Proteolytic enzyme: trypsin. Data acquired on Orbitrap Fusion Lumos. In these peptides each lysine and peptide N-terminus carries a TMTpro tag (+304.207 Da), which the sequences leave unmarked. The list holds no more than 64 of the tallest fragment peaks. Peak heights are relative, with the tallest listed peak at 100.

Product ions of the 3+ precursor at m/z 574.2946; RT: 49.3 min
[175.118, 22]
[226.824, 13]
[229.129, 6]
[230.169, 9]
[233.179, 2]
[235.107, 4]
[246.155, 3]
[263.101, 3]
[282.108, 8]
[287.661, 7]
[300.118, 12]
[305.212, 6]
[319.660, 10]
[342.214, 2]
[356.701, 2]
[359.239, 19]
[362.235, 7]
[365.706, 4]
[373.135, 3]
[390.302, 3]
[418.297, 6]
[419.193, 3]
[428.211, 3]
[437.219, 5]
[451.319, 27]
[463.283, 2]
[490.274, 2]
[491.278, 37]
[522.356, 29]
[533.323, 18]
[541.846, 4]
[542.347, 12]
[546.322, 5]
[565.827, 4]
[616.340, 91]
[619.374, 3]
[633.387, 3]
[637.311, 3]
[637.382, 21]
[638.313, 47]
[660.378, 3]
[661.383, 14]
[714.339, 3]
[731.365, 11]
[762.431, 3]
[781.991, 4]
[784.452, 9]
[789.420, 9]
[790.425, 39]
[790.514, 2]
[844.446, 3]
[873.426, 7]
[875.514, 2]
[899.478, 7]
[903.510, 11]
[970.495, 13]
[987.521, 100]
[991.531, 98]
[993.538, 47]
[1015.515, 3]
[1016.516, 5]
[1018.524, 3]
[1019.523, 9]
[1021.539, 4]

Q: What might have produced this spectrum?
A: GEM[+15.9949]PSDFDAK (prob. 0.99)

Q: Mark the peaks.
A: b3 = 638.313, b2 = 491.278, y2 = 522.356, y1 = 451.319, y3 = 637.382, internal PSD = 300.118, y4 = 784.452, internal PSD-18 = 282.108, b1 = 362.235, b6-64 = 873.426, y5 = 899.478, whole tag = 305.212, y3-18 = 619.374, a2 = 463.283

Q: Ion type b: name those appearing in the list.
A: b1, b2 and b3.

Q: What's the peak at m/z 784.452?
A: That peak, m/z 784.452, is y4: the last 4 residues (FDAK), charge 1+.